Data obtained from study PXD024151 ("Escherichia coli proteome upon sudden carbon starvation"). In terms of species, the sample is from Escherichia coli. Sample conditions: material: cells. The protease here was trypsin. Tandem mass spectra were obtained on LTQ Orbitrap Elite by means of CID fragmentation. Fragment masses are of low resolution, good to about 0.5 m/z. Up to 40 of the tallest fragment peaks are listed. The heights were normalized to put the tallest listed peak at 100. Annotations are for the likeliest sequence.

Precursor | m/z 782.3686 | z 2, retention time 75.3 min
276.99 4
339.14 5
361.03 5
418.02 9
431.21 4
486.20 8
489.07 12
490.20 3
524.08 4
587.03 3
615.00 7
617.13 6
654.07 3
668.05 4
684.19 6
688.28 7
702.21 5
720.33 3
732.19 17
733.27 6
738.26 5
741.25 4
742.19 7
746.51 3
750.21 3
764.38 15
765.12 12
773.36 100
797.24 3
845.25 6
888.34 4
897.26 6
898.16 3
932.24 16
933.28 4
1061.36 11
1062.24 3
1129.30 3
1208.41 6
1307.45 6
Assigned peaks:
- y_2 +WR, 361.03
- y_3 +G, 418.02
- y_4 +A, 489.07
- y_5 +Q, 617.13
- y_6 +D, 732.19
- y_7 +L, 845.25
- y_8 +S, 932.24
- y_9 +E, 1061.36
- y_10 +M(+15.99), 1208.41
- y_11 +V, 1307.45
- y_11²⁺, 654.07
- b_3-NH3, 339.14
- b_4-NH3, 486.20
- b_5-NH3, 615.00
- b_6-NH3, 702.21
- b_10-NH3, 1129.30
- prec-H2O²⁺, 773.36
- y_4 isotope, 490.20
- y_6 isotope, 733.27
- y_8 isotope, 933.28
- y_9 isotope, 1062.24
Hits: {"QQVM(+15.99)ESLDQAGWR": "99%"}
Error: +5.1 ppm | Matched intensity: 70% | Bonds covered: 10 of 12 | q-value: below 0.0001 | Protein: RNA polymerase-associated protein RapA (rapA, P60241) | Location: 944-956 | Organism: Escherichia coli | Order not shown by the fragments: W12-R13